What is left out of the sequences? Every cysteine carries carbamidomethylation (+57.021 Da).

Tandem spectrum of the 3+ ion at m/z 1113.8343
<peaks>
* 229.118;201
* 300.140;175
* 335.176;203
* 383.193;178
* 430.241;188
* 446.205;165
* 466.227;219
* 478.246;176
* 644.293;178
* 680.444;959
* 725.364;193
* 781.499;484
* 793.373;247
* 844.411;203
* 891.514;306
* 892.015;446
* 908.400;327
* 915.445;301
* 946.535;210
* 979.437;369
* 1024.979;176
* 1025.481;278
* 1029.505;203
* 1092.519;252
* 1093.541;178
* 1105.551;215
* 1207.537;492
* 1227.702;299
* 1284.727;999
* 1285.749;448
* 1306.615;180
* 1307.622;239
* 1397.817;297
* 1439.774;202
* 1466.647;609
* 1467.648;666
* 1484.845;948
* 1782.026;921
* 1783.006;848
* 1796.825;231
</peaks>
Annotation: int PGVE = 383.193; y4 = 478.246; b6 = 644.293; y6 = 793.373; b8 = 844.411; y7 = 908.400; b9 = 915.445; y8 = 979.437; y18++ = 1024.979; y18++ iso1 = 1025.481; y9 = 1092.519; y10 = 1207.537; y11 = 1306.615; y11 iso1 = 1307.622; y12 = 1466.647; y12 iso1 = 1467.648
Sequence: TQADLDSLASECPGVETVCVDLADWETTEK
Certainty: very likely, 90%
Other possibilities: n/a
Calculated monoisotopic mass: 3338.4806 Da | Precursor error: +0.1 ppm | Intensity explained: 34% | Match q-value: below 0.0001 | Observed mass: 3338.481 Da | Order not shown by the fragments: T1-D6, S7-L8, S10-C12, P13-V18, W25-E26, T27-K30
Another precursor seems to contribute: MSVQPTVSLGGFEITPPVVLR, charge 2, m/z 1114.11; its peaks: b4 = 446.205; y6 = 680.444; y11 = 1227.702; y12 = 1284.727; y13 = 1397.817; y14 = 1484.845; y17 = 1782.026

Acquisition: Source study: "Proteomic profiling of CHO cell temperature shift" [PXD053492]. The material is from Cricetulus griseus. Digested with trypsin. Mass spectrometer Orbitrap Eclipse, fragmentation HCD.